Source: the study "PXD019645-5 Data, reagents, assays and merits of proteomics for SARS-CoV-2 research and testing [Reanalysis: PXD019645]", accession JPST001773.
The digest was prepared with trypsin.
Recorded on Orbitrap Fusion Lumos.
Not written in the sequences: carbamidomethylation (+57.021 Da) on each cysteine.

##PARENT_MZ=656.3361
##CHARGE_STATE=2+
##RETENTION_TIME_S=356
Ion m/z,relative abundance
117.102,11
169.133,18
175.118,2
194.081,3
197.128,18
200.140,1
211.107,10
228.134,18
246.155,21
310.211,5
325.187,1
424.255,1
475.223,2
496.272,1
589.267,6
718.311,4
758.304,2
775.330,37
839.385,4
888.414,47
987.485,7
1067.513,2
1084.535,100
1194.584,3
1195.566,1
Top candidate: VQPVIGENGGDAR
Probability: 0.99
Precursor mass error: -0.2 ppm | Matched intensity: 95% | Neutral mass: 1310.658 Da
Peak identities:
* 169.133 = int(PV-CO)
* 175.118 = y1
* 197.128 = int(PV)
* 200.140 = a2
* 211.107 = b2-NH3
* 228.134 = b2
* 246.155 = y2
* 310.211 = int(PVI)
* 325.187 = b3
* 424.255 = b4
* 475.223 = y5
* 496.272 = int(PVIGE)
* 589.267 = y6
* 718.311 = y7
* 758.304 = y8-NH3
* 775.330 = y8
* 888.414 = y9
* 987.485 = y10
* 1067.513 = y11-NH3
* 1084.535 = y11
* 1194.584 = y12-H2O
* 1195.566 = y12-NH3